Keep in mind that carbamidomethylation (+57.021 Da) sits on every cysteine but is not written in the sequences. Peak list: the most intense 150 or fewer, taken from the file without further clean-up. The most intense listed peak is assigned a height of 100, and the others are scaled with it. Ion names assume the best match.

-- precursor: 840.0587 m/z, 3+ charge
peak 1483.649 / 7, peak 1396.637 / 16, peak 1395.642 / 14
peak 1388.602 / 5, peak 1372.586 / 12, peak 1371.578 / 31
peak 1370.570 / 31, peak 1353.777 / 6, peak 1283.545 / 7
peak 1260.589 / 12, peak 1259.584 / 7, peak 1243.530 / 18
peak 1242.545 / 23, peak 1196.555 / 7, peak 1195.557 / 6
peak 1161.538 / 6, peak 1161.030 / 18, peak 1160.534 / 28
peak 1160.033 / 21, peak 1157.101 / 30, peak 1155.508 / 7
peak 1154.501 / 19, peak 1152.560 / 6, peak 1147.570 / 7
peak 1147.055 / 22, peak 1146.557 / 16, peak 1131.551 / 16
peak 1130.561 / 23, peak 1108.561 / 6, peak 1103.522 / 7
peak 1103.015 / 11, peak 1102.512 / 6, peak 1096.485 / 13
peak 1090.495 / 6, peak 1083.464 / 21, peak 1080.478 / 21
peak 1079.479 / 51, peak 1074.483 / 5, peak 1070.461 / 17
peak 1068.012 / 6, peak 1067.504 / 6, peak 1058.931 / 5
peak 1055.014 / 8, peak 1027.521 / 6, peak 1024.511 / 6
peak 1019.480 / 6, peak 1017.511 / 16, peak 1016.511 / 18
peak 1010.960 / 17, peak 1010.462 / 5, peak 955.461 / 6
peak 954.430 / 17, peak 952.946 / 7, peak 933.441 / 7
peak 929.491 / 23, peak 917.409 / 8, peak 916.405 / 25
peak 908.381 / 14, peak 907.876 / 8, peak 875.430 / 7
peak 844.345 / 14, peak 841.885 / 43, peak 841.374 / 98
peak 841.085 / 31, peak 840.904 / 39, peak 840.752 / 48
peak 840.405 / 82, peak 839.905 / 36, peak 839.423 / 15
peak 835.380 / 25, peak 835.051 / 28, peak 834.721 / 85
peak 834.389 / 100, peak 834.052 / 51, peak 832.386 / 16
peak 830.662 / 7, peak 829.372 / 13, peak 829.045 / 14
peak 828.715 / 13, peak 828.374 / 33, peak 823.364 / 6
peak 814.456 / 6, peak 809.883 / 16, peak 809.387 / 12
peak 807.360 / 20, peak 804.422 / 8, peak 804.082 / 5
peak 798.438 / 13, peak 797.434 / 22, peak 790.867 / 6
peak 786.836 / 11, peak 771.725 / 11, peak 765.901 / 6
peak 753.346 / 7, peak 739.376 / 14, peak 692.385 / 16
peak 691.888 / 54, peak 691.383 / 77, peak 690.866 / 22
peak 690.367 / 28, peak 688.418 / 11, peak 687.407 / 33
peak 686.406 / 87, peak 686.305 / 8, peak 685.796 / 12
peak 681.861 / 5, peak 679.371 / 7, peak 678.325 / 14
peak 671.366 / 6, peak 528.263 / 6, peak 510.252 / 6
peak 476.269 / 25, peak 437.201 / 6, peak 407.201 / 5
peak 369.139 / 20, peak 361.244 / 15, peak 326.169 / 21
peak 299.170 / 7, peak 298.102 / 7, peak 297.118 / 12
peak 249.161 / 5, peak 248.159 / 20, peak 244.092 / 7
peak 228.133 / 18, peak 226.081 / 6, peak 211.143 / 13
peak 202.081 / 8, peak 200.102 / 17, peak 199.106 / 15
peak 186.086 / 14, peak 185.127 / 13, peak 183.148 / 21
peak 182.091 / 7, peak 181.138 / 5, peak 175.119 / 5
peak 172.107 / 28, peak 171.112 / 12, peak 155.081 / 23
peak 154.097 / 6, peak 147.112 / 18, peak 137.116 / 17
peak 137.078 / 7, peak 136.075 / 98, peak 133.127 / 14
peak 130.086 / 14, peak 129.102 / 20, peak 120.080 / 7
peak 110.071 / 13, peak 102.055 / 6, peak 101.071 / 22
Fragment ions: y1 +K 147.112, y2 +T 248.159, y3 +L 361.244, y4 +D 476.269, y6 +PI 686.406, y7 +Q 814.456, y8 +D 929.491, y9 +S 1016.511, y10 +N 1130.561, y15++ 952.946, y16++ +D 1010.462, y18++ +AI 1102.512, y19++ +D 1160.033, y20++ +A 1195.557, b2 +QA 200.102, b8 933.441, b9 +Y 1096.485, b10 +Y 1259.584, b11 +E 1388.602, b18++ 1079.479, y1-H2O 129.102, y1-NH3 130.086, y7-NH3 797.434, b2-H2O 182.091, b3-H2O 297.118, b3-NH3 298.102, b4-NH3 369.139, b7-NH3 753.346, b8-NH3 916.405, b10-NH3 1242.545, b11-H2O 1370.570, b11-NH3 1371.578, b11-H2O++ 685.796, b13-NH3++ 786.836, b14-NH3++ 844.345, b15-H2O++ 907.876, b15-NH3++ 908.381, b18-H2O++ 1070.461, a1 101.071, a2 172.107, prec-H2O+++ 834.052, prec-NH3+++ 834.389, internal PI-CO 183.148, internal AI 185.127, internal NS 202.081, internal PI 211.143, internal EN-H2O 226.081, internal EN 244.092, internal PID 326.169, imm. E 102.055, imm. Y 136.075, imm. Y 13C 137.078, y2 13C 249.161, y6 13C 687.407, y7-NH3 13C 798.438, prec-NH3+++ 13C 834.721, prec-NH3+++ 13C2 835.051, prec-NH3+++ 13C3 835.380, b8-NH3 13C 917.409, y9 13C 1017.511, y18++ 13C 1103.015, y18++ 13C2 1103.522, y19++ 13C 1160.534, y19++ 13C2 1161.030, y19++ 13C3 1161.538, b11-NH3 13C 1372.586
Candidate peptides:
* QADAIDRYYYENSDQPIDLTK | very strong
Mods: none; Calculated monoisotopic mass: 2517.1660 Da; Precursor error: -4.6 ppm; Explained intensity: 50%; Source protein: Teashirt homolog 1 (TSHZ1, Q6ZSZ6); Location: 794-814; Organism: Homo sapiens; Measured neutral mass: 2517.154 Da; Order not shown by the fragments: A4-I5, R7-Y8, P16-I17

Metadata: The biological material was derived from Homo sapiens. Recorded for this sample: extract: whole proteome; method: triplex SILAC (light/medium/heavy), basic reversed-phase fractionation, Q Exactive; silac mix: light lenalidomide 1 uM, medium lenalidomide 10 uM, heavy DMSO; fraction: 20. The proteins underwent trypsin digestion. Which fragmentation method? HCD.